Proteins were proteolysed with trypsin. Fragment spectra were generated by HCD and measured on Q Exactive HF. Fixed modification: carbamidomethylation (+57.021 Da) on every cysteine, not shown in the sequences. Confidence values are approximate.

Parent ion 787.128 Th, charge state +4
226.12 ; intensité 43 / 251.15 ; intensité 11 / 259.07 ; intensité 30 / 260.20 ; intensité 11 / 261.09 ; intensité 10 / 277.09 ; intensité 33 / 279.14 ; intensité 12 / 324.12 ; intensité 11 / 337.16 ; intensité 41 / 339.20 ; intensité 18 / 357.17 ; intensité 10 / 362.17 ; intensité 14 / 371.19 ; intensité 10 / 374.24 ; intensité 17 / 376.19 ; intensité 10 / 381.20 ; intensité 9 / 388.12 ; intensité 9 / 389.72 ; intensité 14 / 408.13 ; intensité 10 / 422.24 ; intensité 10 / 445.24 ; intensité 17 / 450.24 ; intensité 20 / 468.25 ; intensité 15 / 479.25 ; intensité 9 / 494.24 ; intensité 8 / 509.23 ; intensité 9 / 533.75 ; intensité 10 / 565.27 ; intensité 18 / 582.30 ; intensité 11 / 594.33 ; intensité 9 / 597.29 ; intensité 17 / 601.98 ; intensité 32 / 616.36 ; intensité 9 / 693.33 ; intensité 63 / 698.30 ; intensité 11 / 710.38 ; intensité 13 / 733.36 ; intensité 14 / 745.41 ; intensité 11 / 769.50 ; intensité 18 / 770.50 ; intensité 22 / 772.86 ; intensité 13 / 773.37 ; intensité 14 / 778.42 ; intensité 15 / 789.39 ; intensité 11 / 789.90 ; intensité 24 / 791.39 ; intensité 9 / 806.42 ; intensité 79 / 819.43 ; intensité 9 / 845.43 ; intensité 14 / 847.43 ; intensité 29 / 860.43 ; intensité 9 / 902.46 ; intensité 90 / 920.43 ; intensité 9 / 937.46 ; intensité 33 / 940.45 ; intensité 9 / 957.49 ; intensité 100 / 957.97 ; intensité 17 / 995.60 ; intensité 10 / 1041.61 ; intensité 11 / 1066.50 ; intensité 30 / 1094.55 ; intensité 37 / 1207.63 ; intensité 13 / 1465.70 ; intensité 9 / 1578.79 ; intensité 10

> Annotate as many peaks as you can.
y8: 957.49
y15++: 902.46
b7: 806.42
b6: 693.33
PQ internal: 226.12
b3: 337.16
y9: 1094.55
EM(+15.99) internal: 277.09
b8: 937.46
y15+++: 601.98
EM(+15.99)-H2O internal: 259.07
b9: 1066.50
y13++: 789.90
b4: 450.24
b5: 565.27
PQL internal: 339.20
PQLEE internal: 597.29
y16-H2O++: 957.97
y3: 374.24
EPQL internal: 468.25
a7: 778.42
y12++: 733.36
y14-NH3++: 845.43
PQLEEL internal: 710.38
y10: 1207.63
y6: 745.41
y2: 260.20
HI internal: 251.15
b7-NH3: 789.39
MEM(+15.99) internal: 408.13
IDQ internal: 357.17
b9++: 533.75
ME internal: 261.09
y13: 1578.79
QLE internal: 371.19
y12: 1465.70
y8++: 479.25
y5: 616.36
y7: 860.43
b8-NH3: 920.43
EELH internal: 509.23
y8-NH3: 940.45
QHID internal: 494.24

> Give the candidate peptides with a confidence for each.
#1 AQHIDQLMEM(+15.99)EPQLEELHPDELENIK, probability 0.99

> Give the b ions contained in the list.
b3, b4, b5, b6, b7, b8 and b9.

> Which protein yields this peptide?
Spectrin beta chain (unc-70, E0AHA7, Caenorhabditis elegans), residues 1492 to 1517.